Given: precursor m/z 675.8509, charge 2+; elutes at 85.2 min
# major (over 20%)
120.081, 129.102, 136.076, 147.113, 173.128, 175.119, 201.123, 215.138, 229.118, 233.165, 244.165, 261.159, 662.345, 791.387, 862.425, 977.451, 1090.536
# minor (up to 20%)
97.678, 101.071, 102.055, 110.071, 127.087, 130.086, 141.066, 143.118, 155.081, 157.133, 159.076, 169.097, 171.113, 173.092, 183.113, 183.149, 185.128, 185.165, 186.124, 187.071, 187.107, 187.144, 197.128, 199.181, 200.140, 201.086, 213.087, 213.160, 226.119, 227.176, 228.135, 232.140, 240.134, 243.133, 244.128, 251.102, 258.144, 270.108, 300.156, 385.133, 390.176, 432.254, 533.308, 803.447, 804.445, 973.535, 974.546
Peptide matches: {"FLLDAEETTVGR": 0.99}
PTMs: none
Chemical formula: C59H95N15O21
Calculated mass: 1349.6827 Da
Intensity explained: 59%
Bond coverage: 9 of 11
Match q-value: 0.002
Order taken from the database: F1-L2, T9-V10
Fragment ions:
y1 175.119
y2 232.140
y4 432.254
y5 533.308
y6 662.345
y7 791.387
y8 862.425
y9 977.451
y10 1090.536
b2 261.159
a2 233.165
int DA-CO 159.076
int AE-CO 173.092
int TV-CO 173.128
int TV-H2O 183.113
int DA 187.071
int LL-CO 199.181
int AE 201.086
int TV 201.123
int LL 227.176
int LD 229.118
int TVG-H2O 240.134
int TVG 258.144
int LDA 300.156
imm E 102.055
imm F 120.081

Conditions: The protein sample was treated with trypsin for digestion. Which instrument and fragmentation? Q Exactive Plus and HCD.